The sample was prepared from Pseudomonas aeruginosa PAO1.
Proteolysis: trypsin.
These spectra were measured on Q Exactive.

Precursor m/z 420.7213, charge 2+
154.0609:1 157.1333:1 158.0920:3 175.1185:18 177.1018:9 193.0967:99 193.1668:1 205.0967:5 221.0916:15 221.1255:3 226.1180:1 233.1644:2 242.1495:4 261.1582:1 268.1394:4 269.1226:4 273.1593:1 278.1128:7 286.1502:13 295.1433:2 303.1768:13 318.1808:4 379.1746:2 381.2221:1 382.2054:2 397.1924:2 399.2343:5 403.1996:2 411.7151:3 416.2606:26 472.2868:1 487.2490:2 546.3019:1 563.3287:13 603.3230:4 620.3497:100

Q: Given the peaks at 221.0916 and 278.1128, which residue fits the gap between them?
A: The gap amounts to 57.0212; the matching residue is glycine (G) at residue mass 57.0215.

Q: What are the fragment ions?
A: 158.0920 -> y1-NH3, 175.1185 -> y1, 177.1018 -> GF-CO internal, 193.0967 -> a2, 205.0967 -> GF internal, 221.0916 -> b2, 233.1644 -> FI-CO internal, 242.1495 -> IQ internal, 261.1582 -> FI internal, 278.1128 -> b3, 286.1502 -> y2-NH3, 303.1768 -> y2, 318.1808 -> GFI internal, 399.2343 -> y3-NH3, 411.7151 -> precursor-H2O++, 416.2606 -> y3, 546.3019 -> y4-NH3, 563.3287 -> y4, 603.3230 -> y5-NH3, 620.3497 -> y5

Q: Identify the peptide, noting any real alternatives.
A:
#1 GYGFIQR (prob. 0.99)

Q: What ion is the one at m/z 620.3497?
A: The m/z 620.3497 peak is y5, meaning the last 5 residues (GFIQR), charge 1+.